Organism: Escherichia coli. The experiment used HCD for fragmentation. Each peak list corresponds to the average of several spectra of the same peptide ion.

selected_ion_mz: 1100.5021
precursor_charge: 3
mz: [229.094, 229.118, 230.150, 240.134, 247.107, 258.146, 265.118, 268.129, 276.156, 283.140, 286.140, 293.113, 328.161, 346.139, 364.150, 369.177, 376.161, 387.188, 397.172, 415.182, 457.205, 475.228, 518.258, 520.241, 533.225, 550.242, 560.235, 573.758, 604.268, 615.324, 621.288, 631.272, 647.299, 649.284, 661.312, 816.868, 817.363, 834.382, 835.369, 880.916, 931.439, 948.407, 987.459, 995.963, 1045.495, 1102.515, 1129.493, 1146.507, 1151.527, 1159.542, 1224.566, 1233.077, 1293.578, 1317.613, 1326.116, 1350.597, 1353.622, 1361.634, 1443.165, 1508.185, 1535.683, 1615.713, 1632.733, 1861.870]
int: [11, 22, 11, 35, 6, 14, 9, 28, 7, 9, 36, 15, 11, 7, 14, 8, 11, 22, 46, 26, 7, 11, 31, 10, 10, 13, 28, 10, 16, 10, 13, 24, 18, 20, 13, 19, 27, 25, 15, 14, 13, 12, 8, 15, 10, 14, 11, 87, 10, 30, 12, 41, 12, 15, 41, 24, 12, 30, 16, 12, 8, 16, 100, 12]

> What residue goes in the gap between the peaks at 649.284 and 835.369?
The match is tryptophan (W): gap 186.085, residue mass 186.079.

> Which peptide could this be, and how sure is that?
EGVEYAWFNNVETKPGQGFPTDWENQEK
Reliability: secure

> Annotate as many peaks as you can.
int. NN 229.094
int. VE 229.118
int. TK 230.150
a3 258.146
int. EY-CO 265.118
b3-H2O 268.129
y2 276.156
int. PGQ 283.140
b3 286.140
int. EY 293.113
int. NNV 328.161
int. EYA-H2O 346.139
int. EYA 364.150
int. FNN 376.161
y3-NH3 387.188
b4-H2O 397.172
b4 415.182
int. NNVE 457.205
int. FNNV 475.228
y4 518.258
b5-H2O 560.235
y9++ 573.758
a6 621.288
b6-H2O 631.272
y5 647.299
b6 649.284
y14++ 816.868
y14++ M+1 817.363
b14++ 834.382
b7 835.369
y15++ 880.916
y16++ 931.439
y7 948.407
y17++ 995.963
y18++ 1045.495
y19++ 1102.515
y9 1146.507
y20++ 1159.542
y21-NH3++ 1224.566
y21++ 1233.077
y10 1293.578
y22++ 1326.116
y11 1350.597
y23++ 1361.634
y24++ 1443.165
y13 1535.683
y14-NH3 1615.713
y14 1632.733
y16 1861.870

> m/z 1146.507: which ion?
The identity of the m/z 1146.507 peak is y9: the last 9 residues (PTDWENQEK), charge 1+.

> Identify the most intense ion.
The identity of the m/z 1632.733 peak is y14: the last 14 residues (PGQGFPTDWENQEK), charge 1+.

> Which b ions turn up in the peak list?
b3, b4, b6, b7 and b14.